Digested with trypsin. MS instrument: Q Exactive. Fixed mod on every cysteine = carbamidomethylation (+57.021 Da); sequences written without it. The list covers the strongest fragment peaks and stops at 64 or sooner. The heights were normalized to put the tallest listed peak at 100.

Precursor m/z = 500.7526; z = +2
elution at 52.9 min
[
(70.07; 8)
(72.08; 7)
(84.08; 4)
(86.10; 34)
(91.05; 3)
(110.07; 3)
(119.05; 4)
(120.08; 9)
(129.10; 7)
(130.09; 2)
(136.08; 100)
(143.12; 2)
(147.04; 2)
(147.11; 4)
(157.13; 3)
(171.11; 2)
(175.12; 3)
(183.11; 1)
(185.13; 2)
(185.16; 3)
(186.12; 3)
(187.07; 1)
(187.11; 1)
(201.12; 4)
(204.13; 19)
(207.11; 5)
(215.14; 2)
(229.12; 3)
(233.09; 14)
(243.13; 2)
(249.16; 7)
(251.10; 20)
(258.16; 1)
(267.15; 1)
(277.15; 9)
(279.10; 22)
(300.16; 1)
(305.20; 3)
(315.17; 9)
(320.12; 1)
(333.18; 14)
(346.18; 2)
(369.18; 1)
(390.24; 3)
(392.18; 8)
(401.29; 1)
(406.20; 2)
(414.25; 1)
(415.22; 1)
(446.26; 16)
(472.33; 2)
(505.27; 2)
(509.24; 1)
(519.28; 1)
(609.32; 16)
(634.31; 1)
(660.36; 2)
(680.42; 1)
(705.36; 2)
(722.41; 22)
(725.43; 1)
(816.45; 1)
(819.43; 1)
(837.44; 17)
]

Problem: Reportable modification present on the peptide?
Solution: Negative.

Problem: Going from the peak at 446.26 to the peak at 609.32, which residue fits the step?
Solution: The gap is 163.06, which matches tyrosine (Y), residue mass 163.06.

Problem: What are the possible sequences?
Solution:
  YDLYLEGK [99%]

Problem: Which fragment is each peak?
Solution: imm(K-NH3) at 84.08, imm(L/I) at 86.10, y1-H2O at 129.10, y1-NH3 at 130.09, imm(Y) at 136.08, y1 at 147.11, y2-H2O at 186.12, internal-EG at 187.07, y2-NH3 at 187.11, internal-DL-CO at 201.12, y2 at 204.13, internal-LE-CO at 215.14, internal-DL at 229.12, internal-LE at 243.13, internal-LY-CO at 249.16, a2 at 251.10, internal-LY at 277.15, b2 at 279.10, internal-LEG at 300.16, y3-H2O at 315.17, y3 at 333.18, internal-LYL at 390.24, b3 at 392.18, internal-YLE at 406.20, y4 at 446.26, internal-DLYL at 505.27, internal-LYLE at 519.28, y5 at 609.32, y6 at 722.41, y7-H2O at 819.43, y7 at 837.44
Likely co-fragmented peptide: GDFAHALLR, charge 2, m/z 500.27; its peaks: y1 at 175.12, b3 at 320.12, y3 at 401.29, y4 at 472.33, y6 at 680.42